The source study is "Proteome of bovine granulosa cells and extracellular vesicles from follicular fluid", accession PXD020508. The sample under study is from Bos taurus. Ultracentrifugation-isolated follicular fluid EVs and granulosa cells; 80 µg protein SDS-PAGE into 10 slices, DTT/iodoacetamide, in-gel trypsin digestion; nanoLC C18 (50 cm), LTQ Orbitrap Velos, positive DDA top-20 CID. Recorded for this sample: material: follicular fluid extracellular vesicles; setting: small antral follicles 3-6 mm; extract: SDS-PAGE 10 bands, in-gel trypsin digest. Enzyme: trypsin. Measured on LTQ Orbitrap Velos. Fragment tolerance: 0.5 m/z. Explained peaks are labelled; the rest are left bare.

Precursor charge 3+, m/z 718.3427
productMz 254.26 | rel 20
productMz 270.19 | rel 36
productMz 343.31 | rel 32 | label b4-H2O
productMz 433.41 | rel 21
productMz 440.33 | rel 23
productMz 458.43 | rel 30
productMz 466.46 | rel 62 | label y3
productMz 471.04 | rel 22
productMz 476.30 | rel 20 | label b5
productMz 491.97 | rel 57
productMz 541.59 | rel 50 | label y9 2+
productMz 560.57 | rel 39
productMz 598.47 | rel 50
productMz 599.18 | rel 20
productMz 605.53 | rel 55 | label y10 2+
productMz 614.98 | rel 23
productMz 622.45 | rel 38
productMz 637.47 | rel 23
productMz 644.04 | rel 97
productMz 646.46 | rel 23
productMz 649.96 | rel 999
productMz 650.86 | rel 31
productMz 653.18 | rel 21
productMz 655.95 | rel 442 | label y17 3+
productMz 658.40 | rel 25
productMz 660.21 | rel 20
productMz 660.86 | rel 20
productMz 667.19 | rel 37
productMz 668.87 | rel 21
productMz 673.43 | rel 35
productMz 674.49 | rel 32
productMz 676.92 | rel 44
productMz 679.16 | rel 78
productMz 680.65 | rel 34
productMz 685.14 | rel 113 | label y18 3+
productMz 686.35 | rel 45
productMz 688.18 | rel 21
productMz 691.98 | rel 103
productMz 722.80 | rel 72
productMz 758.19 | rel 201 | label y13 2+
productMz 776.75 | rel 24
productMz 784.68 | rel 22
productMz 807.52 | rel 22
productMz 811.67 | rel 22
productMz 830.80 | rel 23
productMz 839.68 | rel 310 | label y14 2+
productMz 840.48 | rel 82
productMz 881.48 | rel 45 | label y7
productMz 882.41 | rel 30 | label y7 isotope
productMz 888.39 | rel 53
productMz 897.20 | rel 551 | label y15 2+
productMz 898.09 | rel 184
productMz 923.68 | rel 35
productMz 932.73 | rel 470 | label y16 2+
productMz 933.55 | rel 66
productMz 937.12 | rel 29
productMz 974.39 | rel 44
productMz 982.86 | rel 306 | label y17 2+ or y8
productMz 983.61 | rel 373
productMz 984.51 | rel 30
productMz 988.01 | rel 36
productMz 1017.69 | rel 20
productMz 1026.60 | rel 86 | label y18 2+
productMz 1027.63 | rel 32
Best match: TSTADYASFKVTGENDKYR
Reliability: 99%
Modifications: none
Calculated monoisotopic mass: 2152.0073 Da
Mass error: -0.5 ppm
Explained intensity: 46%
Backbone bonds with an ion: 10 of 18
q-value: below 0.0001
Protein: Fibrinogen gamma-B chain (FGG, P12799)
Position in protein: 282-300
Stretches of unproven order: A7-F9, V11-T12, G13-D16, K17-R19